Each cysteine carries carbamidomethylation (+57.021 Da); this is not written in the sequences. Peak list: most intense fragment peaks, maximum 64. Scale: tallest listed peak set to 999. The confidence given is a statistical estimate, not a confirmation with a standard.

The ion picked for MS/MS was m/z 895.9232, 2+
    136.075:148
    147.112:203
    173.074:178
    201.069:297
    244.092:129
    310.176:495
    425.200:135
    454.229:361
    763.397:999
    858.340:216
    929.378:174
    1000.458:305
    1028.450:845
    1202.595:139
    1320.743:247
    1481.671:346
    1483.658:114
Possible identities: no reliable match

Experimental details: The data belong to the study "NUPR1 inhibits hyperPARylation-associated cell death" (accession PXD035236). The sample was taken from Homo sapiens. Sample conditions: strain: MiaPaCa-2; material: cell lysate immunoprecipitate; genotype: Flag-NUPR1 overexpression; treatment: control (complete DMEM); time: 24 h; extract: anti-Flag immunoprecipitation. Digestion: trypsin. Instrument and fragmentation method: Q Exactive Plus, HCD.